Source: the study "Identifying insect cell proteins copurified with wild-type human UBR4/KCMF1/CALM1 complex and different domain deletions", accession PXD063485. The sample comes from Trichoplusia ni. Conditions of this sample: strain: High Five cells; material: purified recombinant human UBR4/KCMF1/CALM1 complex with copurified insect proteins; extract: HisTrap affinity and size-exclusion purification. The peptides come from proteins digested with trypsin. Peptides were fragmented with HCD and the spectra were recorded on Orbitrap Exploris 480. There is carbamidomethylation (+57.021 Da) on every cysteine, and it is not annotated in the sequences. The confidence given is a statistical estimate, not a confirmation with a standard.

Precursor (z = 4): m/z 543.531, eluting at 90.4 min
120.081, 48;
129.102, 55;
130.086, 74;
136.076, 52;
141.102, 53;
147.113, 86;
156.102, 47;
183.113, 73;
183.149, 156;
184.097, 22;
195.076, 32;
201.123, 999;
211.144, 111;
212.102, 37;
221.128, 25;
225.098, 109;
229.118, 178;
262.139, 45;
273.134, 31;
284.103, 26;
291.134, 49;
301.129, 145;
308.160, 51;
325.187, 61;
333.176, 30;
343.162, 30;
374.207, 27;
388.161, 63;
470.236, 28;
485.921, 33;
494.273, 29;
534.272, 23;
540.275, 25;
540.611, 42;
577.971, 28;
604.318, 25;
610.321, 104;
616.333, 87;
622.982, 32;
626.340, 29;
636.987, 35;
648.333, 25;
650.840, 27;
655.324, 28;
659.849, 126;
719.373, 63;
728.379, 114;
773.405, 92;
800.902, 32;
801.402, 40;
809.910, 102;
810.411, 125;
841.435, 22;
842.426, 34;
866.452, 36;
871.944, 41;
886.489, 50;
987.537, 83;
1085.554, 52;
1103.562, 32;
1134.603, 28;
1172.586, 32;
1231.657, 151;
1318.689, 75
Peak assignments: a2 201.123, b2 229.118, int. PL-CO 183.149, y10 1231.657, int. YH 301.129, y11++ 659.849, y13++ isotope 810.411, y12++ 728.379, int. PL 211.144, int. HS 225.098, y15+++ 610.321, y13++ 809.910, y6 773.405, y10++ 616.333, y1 147.113, y8 987.537, y11 1318.689, y1-NH3 130.086, y12-H2O++ 719.373, int. YHS 388.161, int. LNP 325.187, y1-H2O 129.102, immonium Y 136.076, y7 886.489, immonium F 120.081, y2 262.139, y13+++ isotope 540.611, y13-NH3++ 801.402, int. NP 212.102, y14++ 866.452, y12+++ 485.921, y13-H2O++ 800.902, int. YH-CO 273.134, y3 333.176, b3 343.162, y8++ 494.273, y5 626.340, y9 1134.603, y4 470.236, y14+++ 577.971, y11-H2O++ 650.840, int. PLY 374.207, y13+++ 540.275, y16+++ 648.333
Match: DLNPLYHSPFTIFRHADK - firm
Mods: none
Backbone bonds with an ion: 16 of 17
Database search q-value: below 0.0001
Source protein: Zinc finger SWIM domain-containing protein 8-like (LOC113500792, A0A7E5WA18)
Location: 356-373
Observed mass: 2170.095 Da
Order not shown by the fragments: D1-L2